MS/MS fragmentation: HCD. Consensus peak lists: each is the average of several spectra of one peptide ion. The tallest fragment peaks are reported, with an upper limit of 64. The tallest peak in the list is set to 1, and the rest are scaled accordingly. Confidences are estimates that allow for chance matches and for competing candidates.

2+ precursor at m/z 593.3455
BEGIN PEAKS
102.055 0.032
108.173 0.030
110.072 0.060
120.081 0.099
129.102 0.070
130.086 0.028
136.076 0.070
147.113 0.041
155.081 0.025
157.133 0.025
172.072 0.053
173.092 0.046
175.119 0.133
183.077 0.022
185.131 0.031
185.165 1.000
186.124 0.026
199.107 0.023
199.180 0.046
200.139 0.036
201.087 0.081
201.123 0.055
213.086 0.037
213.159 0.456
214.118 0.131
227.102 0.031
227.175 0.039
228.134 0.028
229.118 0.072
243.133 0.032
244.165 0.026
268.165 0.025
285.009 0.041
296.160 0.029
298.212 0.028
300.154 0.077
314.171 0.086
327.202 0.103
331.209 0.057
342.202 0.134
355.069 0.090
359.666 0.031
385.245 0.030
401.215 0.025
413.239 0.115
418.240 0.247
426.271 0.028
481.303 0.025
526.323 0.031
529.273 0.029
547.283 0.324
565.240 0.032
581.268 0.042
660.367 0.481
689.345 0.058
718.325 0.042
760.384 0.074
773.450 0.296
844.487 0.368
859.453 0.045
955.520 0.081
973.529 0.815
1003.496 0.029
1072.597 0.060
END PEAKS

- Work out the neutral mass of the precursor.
  1184.676 Da, which is the difference m/z − 1.00728 multiplied by 2.

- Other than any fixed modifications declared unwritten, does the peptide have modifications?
  Negative.

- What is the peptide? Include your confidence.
  LVEALLESGVR, probability 99%

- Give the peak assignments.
    102.055 immonium E
  157.133 int. AL-CO
  173.092 int. EA-CO
  175.119 y1
  183.077 int. EA-H2O
  185.131 int. AL
  185.165 a2
  199.180 int. LL-CO
  201.087 int. EA
  201.123 int. VE-CO
  213.159 b2
  227.175 int. LL
  229.118 int. VE
  243.133 int. LE
  296.160 int. EAL-H2O
  298.212 int. ALL
  300.154 int. VEA
  314.171 int. EAL
  331.209 y3
  342.202 b3
  385.245 a4
  401.215 y4-NH3
  413.239 b4
  418.240 y4
  526.323 b5
  529.273 y5-H2O
  547.283 y5
  660.367 y6
  773.450 y7
  844.487 y8
  955.520 y9-H2O
  973.529 y9
  1072.597 y10